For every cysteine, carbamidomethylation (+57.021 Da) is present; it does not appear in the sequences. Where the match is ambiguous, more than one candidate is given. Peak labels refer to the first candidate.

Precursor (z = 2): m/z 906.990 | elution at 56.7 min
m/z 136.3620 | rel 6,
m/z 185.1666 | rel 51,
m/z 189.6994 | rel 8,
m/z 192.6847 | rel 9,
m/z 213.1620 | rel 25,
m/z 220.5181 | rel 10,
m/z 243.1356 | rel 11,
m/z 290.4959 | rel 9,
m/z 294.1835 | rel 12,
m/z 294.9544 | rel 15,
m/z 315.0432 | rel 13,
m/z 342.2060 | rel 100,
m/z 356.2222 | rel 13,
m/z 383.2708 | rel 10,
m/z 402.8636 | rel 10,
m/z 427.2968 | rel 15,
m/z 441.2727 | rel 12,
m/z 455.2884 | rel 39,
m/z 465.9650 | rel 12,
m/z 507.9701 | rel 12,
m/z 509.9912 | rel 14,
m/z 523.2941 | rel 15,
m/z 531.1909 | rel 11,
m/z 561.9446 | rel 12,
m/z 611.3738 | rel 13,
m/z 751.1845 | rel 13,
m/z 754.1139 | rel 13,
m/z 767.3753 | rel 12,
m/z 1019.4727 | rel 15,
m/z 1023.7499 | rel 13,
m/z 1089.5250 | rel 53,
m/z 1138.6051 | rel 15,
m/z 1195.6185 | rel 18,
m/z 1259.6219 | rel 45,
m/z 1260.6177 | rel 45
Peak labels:
a2 185.1666
b2 213.1620
internal IE 243.1356
y2 294.1835
b3 342.2060
internal IEI 356.2222
internal IVGL 383.2708
a4 427.2968
b4 455.2884
y4 523.2941
b6 611.3738
y9 1089.5250
y10-CH4SO 1138.6051
y11-CH4SO 1195.6185
y11 1259.6219
y11 iso1 1260.6177
Top hit: VIEIVGLANSM[Oxidation]FTQFK
Probability: 0.99
Mods: oxidation on M11 | Theoretical neutral mass: 1811.9492 Da | Share of listed intensity explained: 69% | Protein: Disintegrin and metalloproteinase domain-containing protein 32 (ADAM32, Q8TC27) | Location: 213-228 | Organism: Homo sapiens | Observed mass: 1811.965 Da | Order taken from the database: V1-I2, A8-F12, T13-Q14, F15-K16

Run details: organism=Homo sapiens. Peptides were produced with trypsin as the protease. Peptide fragmentation: HCD.